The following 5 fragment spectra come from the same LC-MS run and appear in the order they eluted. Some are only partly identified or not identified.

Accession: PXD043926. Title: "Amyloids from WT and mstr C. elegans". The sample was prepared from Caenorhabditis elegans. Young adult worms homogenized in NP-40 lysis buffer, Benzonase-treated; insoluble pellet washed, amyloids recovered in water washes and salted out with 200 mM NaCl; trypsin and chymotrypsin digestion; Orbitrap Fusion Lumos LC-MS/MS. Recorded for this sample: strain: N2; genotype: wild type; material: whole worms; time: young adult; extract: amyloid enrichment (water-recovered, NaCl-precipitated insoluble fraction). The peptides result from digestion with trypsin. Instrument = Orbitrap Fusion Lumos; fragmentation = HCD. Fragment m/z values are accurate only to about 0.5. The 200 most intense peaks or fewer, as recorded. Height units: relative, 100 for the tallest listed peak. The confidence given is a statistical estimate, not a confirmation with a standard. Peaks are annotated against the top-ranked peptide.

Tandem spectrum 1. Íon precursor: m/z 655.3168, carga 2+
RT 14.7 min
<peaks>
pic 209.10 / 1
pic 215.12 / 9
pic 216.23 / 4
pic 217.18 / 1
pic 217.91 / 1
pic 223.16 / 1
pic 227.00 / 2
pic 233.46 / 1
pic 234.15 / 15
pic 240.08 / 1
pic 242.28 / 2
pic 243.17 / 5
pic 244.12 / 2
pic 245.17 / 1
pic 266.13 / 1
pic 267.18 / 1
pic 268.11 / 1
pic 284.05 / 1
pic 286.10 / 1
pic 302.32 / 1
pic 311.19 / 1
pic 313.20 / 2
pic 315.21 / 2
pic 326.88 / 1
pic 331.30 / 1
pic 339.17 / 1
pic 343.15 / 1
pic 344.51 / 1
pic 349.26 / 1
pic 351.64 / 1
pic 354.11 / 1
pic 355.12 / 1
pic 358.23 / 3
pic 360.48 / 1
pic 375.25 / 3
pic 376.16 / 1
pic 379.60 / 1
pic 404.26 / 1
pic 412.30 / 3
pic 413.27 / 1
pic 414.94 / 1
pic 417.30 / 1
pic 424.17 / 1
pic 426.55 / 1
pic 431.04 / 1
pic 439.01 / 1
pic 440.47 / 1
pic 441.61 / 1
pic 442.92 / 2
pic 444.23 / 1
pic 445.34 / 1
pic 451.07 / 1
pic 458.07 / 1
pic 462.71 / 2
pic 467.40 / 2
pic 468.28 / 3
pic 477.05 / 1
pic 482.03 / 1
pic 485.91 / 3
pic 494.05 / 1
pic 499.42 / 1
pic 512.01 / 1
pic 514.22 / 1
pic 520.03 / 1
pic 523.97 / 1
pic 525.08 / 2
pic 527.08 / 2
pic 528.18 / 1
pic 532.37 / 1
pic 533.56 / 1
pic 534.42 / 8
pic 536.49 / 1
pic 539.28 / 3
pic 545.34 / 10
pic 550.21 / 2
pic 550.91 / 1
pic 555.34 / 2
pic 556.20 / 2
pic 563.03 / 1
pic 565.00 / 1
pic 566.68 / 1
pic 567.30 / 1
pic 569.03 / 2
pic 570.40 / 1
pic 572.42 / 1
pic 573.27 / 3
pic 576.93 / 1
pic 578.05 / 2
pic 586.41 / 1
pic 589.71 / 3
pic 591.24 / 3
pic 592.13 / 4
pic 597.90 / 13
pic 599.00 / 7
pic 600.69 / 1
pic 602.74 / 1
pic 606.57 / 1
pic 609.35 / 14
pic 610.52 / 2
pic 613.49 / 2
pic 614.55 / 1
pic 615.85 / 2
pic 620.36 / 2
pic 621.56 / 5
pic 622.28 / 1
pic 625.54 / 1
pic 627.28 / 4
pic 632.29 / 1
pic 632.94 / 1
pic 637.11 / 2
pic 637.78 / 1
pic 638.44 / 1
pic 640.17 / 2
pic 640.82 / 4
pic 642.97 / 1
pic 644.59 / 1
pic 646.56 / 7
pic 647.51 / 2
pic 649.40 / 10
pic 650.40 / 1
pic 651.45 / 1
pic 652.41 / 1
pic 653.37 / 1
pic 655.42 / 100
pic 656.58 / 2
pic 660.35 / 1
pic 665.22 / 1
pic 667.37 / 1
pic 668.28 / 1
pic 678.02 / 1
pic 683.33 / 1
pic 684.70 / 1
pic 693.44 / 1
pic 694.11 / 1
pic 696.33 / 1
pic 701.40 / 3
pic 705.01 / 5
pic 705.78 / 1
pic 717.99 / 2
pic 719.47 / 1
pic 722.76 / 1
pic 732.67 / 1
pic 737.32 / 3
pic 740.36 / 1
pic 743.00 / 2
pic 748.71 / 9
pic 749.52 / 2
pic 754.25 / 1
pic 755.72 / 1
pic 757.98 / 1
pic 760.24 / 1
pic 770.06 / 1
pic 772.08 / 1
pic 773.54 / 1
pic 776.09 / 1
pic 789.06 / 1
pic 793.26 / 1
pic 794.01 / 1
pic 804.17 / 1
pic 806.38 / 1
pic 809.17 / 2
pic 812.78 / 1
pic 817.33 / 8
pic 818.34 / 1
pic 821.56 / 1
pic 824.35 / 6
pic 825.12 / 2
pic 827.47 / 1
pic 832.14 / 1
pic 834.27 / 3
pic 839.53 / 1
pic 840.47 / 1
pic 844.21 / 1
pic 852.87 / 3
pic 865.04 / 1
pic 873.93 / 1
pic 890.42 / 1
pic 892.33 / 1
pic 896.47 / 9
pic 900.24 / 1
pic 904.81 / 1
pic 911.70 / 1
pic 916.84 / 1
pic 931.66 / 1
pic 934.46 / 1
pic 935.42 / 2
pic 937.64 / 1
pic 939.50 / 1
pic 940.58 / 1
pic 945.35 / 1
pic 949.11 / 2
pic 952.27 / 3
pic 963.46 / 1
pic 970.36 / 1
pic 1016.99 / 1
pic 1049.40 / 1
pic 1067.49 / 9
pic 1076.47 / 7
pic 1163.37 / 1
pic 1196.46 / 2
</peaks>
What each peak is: 234.15 -> y2, 349.26 -> y3, 609.35 -> y5, 737.32 -> y6, 824.35 -> y7, 1067.49 -> y9, 534.42 -> y9 2+, 1196.46 -> y10, 243.17 -> b2, 358.23 -> b3, 573.27 -> b5, 701.40 -> b6, 1076.47 -> b9, 591.24 -> y5-H2O, 806.38 -> y7-H2O, 934.46 -> y8-H2O, 935.42 -> y8-NH3, 683.33 -> b6-H2O, 215.12 -> a2, 646.56 -> parent-H2O 2+, 610.52 -> y5 isotope
Match: LEDQSKPYDSK (prob. 99%)

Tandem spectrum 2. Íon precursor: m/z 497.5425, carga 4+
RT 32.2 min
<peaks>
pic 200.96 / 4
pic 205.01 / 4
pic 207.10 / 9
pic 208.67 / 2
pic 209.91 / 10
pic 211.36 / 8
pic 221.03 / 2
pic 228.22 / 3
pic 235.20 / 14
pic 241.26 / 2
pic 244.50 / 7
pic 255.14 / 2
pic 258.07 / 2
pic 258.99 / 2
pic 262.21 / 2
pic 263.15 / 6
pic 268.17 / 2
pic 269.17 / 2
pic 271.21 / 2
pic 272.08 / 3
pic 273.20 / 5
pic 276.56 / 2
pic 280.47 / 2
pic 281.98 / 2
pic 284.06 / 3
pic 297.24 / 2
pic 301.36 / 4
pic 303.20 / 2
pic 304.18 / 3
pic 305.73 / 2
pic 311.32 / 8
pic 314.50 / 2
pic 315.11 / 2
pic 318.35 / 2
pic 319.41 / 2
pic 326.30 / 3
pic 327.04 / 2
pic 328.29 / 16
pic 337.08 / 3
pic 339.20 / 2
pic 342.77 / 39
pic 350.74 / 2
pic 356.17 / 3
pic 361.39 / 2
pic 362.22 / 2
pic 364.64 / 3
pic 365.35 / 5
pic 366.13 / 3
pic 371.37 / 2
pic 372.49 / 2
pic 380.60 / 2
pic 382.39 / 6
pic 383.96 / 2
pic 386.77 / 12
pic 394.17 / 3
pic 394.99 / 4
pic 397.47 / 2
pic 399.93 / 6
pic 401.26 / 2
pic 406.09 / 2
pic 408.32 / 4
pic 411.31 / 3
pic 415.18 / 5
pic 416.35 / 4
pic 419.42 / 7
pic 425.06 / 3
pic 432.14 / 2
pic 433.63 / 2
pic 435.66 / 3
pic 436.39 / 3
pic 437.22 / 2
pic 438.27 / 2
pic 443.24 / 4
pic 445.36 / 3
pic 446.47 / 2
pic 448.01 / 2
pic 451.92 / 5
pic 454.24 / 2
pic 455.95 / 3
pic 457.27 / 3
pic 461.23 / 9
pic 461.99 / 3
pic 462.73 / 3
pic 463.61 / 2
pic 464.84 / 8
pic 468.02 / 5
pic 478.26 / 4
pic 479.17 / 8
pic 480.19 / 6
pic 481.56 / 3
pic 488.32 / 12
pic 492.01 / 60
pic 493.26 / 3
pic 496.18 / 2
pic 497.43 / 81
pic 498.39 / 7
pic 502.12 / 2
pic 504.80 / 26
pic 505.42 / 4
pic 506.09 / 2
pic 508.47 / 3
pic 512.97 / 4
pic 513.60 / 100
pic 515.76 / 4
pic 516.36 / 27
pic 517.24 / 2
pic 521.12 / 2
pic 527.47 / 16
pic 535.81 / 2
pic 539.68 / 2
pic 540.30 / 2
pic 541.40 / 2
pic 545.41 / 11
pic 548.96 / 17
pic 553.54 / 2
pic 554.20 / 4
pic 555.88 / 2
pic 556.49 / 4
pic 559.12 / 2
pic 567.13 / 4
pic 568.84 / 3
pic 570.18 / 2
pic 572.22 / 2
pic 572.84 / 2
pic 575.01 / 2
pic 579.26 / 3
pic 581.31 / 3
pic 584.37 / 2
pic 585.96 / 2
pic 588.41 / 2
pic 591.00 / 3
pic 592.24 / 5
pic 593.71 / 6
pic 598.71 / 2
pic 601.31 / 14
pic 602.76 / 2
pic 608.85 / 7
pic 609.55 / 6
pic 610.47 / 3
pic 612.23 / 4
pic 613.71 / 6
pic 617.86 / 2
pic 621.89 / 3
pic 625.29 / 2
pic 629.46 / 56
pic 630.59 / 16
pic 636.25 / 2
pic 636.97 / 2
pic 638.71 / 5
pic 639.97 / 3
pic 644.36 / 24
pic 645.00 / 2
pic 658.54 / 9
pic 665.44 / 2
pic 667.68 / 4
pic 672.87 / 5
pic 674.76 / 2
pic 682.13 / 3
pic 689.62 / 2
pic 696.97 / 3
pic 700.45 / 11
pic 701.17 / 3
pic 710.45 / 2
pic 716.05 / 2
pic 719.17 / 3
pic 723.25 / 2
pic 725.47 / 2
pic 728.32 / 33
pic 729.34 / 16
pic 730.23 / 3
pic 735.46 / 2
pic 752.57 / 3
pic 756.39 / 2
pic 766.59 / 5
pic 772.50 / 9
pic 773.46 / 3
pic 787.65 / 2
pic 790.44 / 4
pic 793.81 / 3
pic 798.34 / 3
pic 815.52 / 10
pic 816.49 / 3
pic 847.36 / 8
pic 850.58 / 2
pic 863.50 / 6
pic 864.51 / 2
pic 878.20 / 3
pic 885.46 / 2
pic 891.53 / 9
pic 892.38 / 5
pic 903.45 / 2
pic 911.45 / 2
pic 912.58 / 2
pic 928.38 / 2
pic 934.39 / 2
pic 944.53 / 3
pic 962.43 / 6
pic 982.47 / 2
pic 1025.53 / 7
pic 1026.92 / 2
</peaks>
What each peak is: 545.41 -> y4, 644.36 -> y5, 815.52 -> y6, 464.84 -> y7 2+, 513.60 -> y8 2+, 342.77 -> y8 3+, 548.96 -> y9 2+, 516.36 -> b4, 629.46 -> b5, 728.32 -> b6, 891.53 -> b7, 527.47 -> y4-H2O, 488.32 -> a4, 700.45 -> a6, 517.24 -> b4 isotope, 729.34 -> b6 isotope, 816.49 -> y6 isotope, 892.38 -> b7 isotope
Match: DRPFLVYAPIK[Carbamyl]VEIKR (prob. 85%)

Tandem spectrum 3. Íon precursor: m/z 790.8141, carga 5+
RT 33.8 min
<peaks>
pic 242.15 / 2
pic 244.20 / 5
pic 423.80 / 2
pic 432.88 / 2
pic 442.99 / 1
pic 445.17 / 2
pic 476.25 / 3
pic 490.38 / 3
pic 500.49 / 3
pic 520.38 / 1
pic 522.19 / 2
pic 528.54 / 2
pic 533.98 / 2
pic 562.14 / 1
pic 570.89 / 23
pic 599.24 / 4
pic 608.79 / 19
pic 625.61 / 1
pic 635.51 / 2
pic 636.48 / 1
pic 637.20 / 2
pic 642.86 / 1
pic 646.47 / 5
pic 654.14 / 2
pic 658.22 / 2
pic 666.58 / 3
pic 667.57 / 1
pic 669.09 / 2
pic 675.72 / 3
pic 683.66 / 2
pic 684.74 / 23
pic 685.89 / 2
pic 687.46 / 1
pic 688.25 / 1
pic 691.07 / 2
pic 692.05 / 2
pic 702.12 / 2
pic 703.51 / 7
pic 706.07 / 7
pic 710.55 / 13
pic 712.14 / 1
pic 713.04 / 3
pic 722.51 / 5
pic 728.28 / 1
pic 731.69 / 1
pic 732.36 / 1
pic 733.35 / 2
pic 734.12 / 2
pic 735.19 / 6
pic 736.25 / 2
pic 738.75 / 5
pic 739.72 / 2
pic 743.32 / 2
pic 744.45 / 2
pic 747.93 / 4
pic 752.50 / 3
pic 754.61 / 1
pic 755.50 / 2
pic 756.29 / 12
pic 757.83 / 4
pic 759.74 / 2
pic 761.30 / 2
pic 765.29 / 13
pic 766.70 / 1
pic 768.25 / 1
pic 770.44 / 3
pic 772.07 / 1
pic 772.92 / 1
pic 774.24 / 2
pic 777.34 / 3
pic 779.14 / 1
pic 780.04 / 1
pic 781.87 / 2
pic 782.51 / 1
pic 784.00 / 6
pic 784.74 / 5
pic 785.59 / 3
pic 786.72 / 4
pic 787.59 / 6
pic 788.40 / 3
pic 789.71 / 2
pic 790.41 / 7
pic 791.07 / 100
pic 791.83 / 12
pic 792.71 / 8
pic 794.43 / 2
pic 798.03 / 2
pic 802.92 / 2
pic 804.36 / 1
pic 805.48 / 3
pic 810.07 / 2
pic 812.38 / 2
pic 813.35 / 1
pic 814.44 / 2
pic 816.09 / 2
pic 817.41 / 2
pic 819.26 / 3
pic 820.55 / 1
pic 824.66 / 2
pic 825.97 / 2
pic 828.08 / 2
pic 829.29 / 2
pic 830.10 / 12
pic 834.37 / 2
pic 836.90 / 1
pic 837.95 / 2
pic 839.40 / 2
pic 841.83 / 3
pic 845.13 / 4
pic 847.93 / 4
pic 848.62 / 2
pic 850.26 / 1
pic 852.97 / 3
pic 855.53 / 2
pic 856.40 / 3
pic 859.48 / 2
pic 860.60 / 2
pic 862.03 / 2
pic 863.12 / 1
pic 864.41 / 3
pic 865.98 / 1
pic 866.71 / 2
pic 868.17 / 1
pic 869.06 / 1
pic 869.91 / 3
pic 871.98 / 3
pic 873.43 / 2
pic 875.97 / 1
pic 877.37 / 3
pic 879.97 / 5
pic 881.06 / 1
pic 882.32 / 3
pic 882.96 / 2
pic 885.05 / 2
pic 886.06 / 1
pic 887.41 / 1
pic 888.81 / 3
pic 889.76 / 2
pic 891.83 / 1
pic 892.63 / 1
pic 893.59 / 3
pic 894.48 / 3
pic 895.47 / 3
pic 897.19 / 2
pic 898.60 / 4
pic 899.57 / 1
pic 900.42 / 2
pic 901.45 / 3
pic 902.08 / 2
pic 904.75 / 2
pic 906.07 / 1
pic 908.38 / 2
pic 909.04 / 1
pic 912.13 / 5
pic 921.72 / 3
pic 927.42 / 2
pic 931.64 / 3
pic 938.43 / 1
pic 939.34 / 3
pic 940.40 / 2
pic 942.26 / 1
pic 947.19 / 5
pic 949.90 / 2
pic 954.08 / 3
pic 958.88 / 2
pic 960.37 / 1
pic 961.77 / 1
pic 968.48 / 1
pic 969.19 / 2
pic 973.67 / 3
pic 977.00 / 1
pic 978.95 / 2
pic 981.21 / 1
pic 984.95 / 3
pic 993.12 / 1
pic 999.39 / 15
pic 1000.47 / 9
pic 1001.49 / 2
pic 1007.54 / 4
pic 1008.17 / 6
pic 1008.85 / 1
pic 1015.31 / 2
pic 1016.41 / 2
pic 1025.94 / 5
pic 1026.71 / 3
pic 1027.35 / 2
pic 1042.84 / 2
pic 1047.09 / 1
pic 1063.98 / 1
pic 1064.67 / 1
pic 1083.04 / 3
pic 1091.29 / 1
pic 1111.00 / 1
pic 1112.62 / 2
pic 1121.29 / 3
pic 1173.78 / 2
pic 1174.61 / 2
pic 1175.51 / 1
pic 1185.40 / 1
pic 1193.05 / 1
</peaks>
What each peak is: 244.20 -> y2, 774.24 -> y6, 999.39 -> y8, 1007.54 -> y17 2+, 855.53 -> b14 2+, 912.13 -> b15 2+, 1025.94 -> b17 2+, 684.74 -> b17 3+, 756.29 -> y6-H2O or a7, 1000.47 -> y8 isotope
Match: TRLQAVDDRYIHLQLIDIQYSASHIPQSEQWPK isolated at M+1 (prob. 90%)

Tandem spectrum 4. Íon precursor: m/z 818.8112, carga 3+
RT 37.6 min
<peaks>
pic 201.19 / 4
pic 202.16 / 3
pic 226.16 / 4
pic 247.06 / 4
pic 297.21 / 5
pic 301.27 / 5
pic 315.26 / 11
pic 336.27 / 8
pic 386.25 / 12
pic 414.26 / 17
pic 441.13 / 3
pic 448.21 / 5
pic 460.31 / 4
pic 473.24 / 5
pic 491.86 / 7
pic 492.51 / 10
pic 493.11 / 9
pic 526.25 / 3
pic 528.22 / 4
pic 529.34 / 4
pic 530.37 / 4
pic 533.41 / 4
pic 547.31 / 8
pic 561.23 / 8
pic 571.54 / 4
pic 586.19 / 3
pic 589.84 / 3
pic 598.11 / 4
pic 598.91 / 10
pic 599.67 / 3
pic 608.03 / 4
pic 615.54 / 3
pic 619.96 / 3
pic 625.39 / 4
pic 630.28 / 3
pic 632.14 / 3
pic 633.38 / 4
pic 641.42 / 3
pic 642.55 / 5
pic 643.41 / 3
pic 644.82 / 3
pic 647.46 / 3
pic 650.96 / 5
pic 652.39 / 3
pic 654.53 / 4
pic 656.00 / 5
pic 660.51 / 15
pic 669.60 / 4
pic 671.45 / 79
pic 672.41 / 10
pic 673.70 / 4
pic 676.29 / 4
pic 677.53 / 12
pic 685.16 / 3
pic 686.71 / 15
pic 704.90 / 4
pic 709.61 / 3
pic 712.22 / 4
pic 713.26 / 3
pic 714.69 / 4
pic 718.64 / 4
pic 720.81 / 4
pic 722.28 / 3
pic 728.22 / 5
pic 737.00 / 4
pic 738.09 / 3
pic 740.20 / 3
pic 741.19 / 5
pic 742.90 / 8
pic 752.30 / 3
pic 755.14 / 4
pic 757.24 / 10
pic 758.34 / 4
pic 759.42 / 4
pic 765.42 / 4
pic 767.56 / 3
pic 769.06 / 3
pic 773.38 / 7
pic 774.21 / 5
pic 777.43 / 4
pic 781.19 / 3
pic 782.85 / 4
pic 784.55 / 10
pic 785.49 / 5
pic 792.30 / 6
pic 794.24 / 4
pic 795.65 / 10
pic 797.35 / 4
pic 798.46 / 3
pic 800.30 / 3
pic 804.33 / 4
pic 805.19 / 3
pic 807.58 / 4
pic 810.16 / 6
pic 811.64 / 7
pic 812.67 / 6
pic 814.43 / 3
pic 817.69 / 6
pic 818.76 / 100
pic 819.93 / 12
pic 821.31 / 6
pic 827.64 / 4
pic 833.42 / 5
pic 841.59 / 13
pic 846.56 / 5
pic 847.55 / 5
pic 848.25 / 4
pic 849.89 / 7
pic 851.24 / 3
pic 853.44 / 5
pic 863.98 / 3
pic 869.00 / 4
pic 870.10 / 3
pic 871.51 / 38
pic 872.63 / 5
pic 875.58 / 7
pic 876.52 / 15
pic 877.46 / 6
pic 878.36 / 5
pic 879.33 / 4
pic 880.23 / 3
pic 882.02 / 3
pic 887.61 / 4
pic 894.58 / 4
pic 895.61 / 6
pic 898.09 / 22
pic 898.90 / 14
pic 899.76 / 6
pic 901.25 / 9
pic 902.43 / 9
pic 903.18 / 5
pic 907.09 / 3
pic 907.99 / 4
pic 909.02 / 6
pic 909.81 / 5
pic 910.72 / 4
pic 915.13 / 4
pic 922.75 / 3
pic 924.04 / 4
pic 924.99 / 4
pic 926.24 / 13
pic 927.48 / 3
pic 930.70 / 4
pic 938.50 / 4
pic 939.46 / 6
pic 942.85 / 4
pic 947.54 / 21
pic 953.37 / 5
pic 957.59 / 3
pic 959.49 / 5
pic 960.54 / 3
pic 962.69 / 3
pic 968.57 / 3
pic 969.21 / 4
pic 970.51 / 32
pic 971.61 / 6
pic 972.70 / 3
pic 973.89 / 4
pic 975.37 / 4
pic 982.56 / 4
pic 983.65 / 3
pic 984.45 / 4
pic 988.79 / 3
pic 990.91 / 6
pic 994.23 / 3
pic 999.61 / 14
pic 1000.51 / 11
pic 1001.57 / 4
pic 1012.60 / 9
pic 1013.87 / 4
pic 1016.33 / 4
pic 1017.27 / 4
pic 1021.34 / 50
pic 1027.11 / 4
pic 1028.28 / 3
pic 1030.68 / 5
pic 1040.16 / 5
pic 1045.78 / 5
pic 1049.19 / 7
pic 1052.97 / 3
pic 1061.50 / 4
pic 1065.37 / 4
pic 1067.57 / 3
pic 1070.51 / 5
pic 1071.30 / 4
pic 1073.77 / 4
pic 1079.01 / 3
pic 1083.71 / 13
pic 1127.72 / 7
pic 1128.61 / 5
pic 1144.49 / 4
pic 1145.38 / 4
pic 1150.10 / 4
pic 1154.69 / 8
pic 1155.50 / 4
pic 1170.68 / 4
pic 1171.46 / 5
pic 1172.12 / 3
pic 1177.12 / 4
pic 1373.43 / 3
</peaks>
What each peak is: 671.45 -> y7, 336.27 -> y7 2+, 784.55 -> y8, 871.51 -> y9, 970.51 -> y10, 1083.71 -> y11, 841.59 -> y17 2+, 898.09 -> y18 2+, 947.54 -> y19 2+, 1021.34 -> y20 2+, 1127.72 -> y22 2+, 201.19 -> b2, 315.26 -> b3, 414.26 -> b4, 660.51 -> b6, 773.38 -> b7, 686.71 -> b13 2+, 742.90 -> b14 2+, 677.53 -> b13-H2O 2+, 386.25 -> a4, 672.41 -> y7 isotope, 785.49 -> y8 isotope, 872.63 -> y9 isotope, 971.61 -> y10 isotope
Match: ISNVFVIGK[Carbamyl]GNKALVSLPTGAGIR (prob. 45%); ISNVFVIGKGNK[Carbamyl]ALVSLPTGAGIR (prob. 40%)

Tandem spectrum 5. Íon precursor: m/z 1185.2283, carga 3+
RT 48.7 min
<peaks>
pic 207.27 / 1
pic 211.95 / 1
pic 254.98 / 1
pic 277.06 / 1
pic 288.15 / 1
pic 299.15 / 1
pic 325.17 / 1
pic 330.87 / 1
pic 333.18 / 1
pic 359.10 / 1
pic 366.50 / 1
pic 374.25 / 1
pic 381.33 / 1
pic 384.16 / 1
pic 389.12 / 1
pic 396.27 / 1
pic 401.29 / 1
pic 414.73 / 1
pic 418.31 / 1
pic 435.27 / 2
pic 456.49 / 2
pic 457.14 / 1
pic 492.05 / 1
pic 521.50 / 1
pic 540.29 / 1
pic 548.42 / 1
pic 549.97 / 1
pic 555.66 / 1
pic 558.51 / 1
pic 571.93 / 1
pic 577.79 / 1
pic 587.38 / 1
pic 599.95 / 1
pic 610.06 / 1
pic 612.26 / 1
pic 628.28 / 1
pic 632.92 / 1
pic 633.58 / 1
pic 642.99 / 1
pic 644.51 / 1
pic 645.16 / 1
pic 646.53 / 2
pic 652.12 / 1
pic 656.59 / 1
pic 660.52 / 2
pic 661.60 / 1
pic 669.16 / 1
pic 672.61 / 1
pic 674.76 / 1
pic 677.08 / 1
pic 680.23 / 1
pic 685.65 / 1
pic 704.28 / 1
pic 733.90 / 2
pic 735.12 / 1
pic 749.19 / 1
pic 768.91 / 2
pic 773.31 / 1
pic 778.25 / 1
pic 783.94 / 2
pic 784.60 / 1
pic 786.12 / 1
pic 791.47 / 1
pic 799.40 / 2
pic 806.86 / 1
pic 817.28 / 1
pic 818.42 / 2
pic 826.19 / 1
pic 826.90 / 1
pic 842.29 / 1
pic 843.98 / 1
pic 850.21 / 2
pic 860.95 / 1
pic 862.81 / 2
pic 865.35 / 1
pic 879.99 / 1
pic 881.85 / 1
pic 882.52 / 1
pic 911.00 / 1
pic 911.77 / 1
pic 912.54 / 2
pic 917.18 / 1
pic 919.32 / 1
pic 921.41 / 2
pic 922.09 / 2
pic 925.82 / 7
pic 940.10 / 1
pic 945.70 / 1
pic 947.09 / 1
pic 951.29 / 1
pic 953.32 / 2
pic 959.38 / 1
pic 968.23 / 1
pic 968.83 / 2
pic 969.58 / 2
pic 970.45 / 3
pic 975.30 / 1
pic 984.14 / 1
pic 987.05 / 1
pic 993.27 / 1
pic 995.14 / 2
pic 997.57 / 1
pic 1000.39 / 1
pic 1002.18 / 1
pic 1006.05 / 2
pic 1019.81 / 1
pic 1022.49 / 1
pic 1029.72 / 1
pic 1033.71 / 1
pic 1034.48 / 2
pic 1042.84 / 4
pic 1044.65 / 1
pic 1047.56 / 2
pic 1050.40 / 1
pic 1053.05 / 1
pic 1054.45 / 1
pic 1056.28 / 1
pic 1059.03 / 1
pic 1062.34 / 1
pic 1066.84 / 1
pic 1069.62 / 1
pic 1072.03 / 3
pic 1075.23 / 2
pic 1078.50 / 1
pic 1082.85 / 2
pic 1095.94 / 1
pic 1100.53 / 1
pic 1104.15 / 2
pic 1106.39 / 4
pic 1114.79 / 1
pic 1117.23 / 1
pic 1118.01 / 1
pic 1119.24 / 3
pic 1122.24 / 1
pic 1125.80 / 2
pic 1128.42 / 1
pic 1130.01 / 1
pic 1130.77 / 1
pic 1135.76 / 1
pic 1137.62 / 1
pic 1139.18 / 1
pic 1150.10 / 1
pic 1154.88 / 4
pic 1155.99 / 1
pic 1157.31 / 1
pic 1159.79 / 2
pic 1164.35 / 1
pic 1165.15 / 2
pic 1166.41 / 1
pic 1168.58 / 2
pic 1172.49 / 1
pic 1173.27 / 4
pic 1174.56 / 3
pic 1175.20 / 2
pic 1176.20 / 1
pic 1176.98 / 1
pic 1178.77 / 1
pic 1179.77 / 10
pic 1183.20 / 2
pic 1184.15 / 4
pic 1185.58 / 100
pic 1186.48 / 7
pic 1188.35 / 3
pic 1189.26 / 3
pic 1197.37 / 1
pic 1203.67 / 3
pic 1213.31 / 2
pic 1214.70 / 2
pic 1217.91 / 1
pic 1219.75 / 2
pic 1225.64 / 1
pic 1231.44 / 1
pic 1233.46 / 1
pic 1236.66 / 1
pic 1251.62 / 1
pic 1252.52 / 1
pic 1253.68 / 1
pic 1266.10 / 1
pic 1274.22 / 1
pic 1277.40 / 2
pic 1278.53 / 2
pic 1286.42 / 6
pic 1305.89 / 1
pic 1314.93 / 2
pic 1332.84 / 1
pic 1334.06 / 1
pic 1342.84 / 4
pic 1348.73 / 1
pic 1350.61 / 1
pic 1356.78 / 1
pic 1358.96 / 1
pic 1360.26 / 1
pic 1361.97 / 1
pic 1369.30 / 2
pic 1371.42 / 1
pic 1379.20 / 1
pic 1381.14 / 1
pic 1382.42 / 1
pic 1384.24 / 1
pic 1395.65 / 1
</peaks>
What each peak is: none made
Match: unknown